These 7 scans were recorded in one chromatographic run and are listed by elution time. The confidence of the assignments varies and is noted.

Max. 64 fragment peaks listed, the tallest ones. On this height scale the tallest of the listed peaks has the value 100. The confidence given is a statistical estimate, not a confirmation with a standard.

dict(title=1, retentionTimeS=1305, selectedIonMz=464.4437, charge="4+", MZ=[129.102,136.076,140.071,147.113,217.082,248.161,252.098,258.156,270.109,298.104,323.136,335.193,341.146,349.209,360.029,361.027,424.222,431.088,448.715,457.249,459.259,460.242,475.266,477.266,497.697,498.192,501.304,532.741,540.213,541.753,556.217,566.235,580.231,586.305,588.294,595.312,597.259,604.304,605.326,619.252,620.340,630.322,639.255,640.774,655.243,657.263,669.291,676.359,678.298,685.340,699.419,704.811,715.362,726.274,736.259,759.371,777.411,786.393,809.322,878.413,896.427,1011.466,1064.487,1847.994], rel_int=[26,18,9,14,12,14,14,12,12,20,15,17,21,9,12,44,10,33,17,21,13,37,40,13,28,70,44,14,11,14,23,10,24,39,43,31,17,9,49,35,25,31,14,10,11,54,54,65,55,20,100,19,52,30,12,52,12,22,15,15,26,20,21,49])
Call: unidentified

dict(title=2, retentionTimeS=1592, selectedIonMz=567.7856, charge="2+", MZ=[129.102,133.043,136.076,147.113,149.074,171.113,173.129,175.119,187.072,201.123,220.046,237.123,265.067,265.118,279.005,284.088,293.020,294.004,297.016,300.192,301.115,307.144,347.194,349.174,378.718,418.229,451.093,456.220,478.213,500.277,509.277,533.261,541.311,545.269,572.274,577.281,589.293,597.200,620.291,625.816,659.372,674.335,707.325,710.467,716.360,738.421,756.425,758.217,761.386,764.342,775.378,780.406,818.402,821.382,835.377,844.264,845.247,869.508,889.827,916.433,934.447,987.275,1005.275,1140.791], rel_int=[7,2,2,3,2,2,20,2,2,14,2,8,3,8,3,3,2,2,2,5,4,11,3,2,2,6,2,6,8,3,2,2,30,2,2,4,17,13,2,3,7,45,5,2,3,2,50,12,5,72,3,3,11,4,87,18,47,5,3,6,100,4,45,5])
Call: TVVAGSSDAAQ[+0.9840]K 0.98
Peaks accounted for:
- 129.102: y1-H2O
- 147.113: y1
- 171.113: internal-VA
- 173.129: a2
- 187.072: internal-DA
- 201.123: b2
- 300.192: b3
- 347.194: y3
- 418.229: y4
- 533.261: y5
- 620.291: y6
- 707.325: y7
- 764.342: y8
- 835.377: y9
- 916.433: y10-H2O
- 934.447: y10

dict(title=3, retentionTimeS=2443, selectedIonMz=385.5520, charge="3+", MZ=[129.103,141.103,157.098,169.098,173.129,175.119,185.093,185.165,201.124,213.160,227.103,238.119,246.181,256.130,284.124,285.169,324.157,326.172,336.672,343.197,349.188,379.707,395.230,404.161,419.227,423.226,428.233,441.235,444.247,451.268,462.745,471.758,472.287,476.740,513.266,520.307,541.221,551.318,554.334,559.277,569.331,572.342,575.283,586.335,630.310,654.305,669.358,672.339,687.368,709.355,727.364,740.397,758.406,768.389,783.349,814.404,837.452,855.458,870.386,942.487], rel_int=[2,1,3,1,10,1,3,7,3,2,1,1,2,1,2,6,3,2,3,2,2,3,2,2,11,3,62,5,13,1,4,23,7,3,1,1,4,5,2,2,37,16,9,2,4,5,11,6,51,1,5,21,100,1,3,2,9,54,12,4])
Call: VLSPADKTN[-17.0265]VK 0.75
Peaks accounted for:
- 129.103: y1-H2O
- 141.103: internal-PA-CO
- 157.098: internal-SP-CO
- 169.098: internal-PA
- 173.129: internal-LS-CO
- 185.093: internal-SP
- 185.165: a2
- 201.124: internal-LS
- 213.160: b2
- 238.119: internal-SPA-H2O
- 246.181: y2
- 256.130: internal-SPA
- 284.124: internal-PAD
- 326.172: y3-NH3
- 343.197: y3
- 379.707: y7++
- 419.227: y8-H2O++
- 428.233: y8++
- 444.247: y4
- 462.745: y9-H2O++
- 513.266: internal-PADKT
- 554.334: y5-H2O
- 572.342: y5
- 669.358: y6-H2O
- 687.368: y6
- 740.397: y7-H2O
- 758.406: y7
- 837.452: y8-H2O
- 855.458: y8
- 942.487: y9

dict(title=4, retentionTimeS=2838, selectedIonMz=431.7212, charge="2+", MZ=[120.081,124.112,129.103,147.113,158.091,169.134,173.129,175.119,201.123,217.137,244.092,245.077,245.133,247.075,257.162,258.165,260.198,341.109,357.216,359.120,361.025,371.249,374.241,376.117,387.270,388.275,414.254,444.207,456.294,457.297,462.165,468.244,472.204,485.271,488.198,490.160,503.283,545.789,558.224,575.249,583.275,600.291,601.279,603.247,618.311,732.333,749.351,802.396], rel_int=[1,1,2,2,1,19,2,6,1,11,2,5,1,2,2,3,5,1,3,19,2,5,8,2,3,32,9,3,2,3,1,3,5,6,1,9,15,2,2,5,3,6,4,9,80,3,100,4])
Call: LMDQ[+0.9840]NLK 0.99
Peaks accounted for:
- 129.103: y1-H2O
- 147.113: y1
- 217.137: a2
- 244.092: internal-Q[+0.9840]N
- 245.077: internal-DQ[+0.9840]
- 245.133: b2
- 247.075: internal-MD
- 260.198: y2
- 357.216: y3-NH3
- 359.120: internal-DQ[+0.9840]N
- 374.241: y3
- 376.117: internal-MDQ[+0.9840]
- 472.204: internal-DQ[+0.9840]NL
- 485.271: y4-H2O
- 490.160: internal-MDQ[+0.9840]N
- 503.283: y4
- 575.249: a5
- 601.279: y5-NH3
- 603.247: b5
- 618.311: y5
- 749.351: y6

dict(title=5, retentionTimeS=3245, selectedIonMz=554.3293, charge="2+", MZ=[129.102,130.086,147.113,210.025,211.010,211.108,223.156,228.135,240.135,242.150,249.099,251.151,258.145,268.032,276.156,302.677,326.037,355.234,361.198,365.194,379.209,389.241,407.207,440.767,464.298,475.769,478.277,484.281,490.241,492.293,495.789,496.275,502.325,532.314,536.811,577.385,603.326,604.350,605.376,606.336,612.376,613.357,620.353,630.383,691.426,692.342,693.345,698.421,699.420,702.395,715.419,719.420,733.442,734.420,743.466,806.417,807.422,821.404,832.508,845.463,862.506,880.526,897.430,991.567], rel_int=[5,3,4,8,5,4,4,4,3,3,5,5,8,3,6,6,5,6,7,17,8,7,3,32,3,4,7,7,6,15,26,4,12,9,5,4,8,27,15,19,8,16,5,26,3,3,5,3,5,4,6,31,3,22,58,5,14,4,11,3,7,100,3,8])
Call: VQHIQLLQ[+0.9840]K 0.99
Peaks accounted for:
- 129.102: y1-H2O
- 130.086: y1-NH3
- 147.113: y1
- 211.108: b2-NH3
- 223.156: internal-HI-CO
- 228.135: b2
- 242.150: internal-IQ
- 251.151: internal-HI
- 258.145: y2-H2O
- 276.156: y2
- 355.234: internal-IQL
- 365.194: b3
- 379.209: internal-QHI
- 389.241: y3
- 440.767: y7++
- 478.277: b4
- 484.281: internal-QLLQ[+0.9840]
- 492.293: internal-HIQL
- 502.325: y4
- 606.336: b5
- 613.357: y5-NH3
- 630.383: y5
- 691.426: a6
- 702.395: b6-NH3
- 719.420: b6
- 743.466: y6
- 832.508: b7
- 880.526: y7
- 991.567: y8-NH3

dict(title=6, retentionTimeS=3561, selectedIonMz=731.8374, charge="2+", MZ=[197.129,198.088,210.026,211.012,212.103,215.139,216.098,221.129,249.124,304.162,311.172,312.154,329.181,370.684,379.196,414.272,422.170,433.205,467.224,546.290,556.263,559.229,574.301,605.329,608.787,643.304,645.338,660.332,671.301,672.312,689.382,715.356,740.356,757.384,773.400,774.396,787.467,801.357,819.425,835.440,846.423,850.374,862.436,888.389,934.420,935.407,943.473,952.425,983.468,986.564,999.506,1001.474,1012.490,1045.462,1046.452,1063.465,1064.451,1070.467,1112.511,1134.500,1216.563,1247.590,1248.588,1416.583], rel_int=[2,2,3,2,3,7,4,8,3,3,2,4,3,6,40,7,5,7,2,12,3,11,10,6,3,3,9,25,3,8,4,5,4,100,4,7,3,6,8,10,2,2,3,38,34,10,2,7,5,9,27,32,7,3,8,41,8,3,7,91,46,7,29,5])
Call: NTIAEC[+57.0215]Q[+0.9840]AC[+57.0215]GPLK 0.99
Peaks accounted for:
- 198.088: b2-H2O
- 216.098: b2
- 311.172: b3-H2O
- 312.154: b3-NH3
- 329.181: b3
- 414.272: y4
- 559.229: y10-NH3++
- 574.301: y5
- 645.338: y6
- 774.396: y7
- 934.420: y8
- 1045.462: y9-H2O
- 1063.465: y9
- 1134.500: y10
- 1247.590: y11

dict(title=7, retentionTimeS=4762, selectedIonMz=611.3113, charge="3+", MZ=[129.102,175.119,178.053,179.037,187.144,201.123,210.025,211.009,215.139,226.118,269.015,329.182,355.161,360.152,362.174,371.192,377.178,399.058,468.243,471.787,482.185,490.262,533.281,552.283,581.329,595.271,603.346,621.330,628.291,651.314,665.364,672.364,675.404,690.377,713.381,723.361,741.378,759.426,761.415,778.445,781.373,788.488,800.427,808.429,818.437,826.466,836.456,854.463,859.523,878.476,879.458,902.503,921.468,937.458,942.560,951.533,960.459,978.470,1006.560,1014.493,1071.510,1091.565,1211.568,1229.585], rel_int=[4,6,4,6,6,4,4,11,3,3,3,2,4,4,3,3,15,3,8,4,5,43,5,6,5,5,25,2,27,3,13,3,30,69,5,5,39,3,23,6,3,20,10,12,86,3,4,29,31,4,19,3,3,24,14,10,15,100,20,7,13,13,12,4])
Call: K[+58.0055]SPQELLC[+57.0215]GASLISDR 0.35
Peaks accounted for:
- 175.119: y1
- 201.123: internal-SL
- 226.118: internal-PQ
- 329.182: internal-GASL
- 355.161: internal-PQE
- 360.152: y3-NH3
- 371.192: b3
- 377.178: y3
- 468.243: internal-PQEL
- 490.262: y4
- 581.329: internal-PQELL
- 603.346: y5
- 628.291: b5
- 672.364: y6-H2O
- 690.377: y6
- 713.381: a6
- 723.361: b6-H2O
- 741.378: b6
- 761.415: y7
- 800.427: y8-H2O
- 818.437: y8
- 826.466: a7
- 836.456: b7-H2O
- 854.463: b7
- 960.459: y9-H2O
- 978.470: y9
- 1014.493: b8
- 1071.510: b9
- 1211.568: b11-H2O
- 1229.585: b11

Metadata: The analysed material came from Homo sapiens. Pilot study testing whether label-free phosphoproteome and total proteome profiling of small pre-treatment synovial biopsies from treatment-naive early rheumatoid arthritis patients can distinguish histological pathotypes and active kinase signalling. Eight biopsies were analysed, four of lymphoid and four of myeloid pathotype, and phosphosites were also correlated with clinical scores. Experimental condition: material: synovial tissue biopsy; clinical group: rheumatoid arthritis, myeloid pathotype; treatment: none (treatment-naive); extract: total proteome. Digested with trypsin. The mass spectrometer used for acquisition was Q Exactive.